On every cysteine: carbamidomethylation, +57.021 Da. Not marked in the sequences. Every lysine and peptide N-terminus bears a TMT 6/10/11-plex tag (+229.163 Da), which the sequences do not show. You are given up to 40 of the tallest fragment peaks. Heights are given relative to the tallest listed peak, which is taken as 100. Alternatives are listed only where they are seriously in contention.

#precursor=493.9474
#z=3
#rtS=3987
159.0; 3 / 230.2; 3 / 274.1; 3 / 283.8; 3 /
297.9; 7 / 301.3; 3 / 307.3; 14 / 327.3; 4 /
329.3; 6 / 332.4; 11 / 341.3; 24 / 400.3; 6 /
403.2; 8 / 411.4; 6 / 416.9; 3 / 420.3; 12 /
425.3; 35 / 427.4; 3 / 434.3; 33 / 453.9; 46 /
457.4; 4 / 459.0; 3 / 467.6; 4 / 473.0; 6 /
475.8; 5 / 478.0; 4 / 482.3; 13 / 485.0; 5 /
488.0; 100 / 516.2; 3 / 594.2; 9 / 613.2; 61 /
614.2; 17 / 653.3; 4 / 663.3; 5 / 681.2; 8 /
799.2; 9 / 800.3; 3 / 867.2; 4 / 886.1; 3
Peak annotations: 159.0 -> immonium W, 307.3 -> y5^2, 341.3 -> b4^2, 400.3 -> y6^2, 403.2 -> y3, 425.3 -> b5-H2O^2, 434.3 -> b5^2, 488.0 -> precursor-H2O^3, 516.2 -> y4, 594.2 -> b3, 613.2 -> y5, 614.2 -> y5 13C, 663.3 -> b4-H2O, 681.2 -> b4, 799.2 -> y6, 800.3 -> y6 13C, 867.2 -> b5
Candidate: LNHSWPIVER [very strong, 99%]
Modified residues: only the fixed ones
Formula: C65[13C]4H107N18[15N]O17
Monoisotopic mass: 1478.8197 Da
Error: +0.5 ppm
Matched intensity: 68%
Cleavages seen: 5 of 9
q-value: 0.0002
From protein: SURP and G-patch domain-containing protein 2 (Sugp2, Q8CH09)
Residues: 623-632

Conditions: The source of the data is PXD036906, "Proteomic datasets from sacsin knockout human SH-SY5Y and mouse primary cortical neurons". The sample is from Mus musculus. Enzyme: trypsin. Fragmentation mode: CID. Low-resolution MS/MS; allow 0.5 m/z on fragment masses.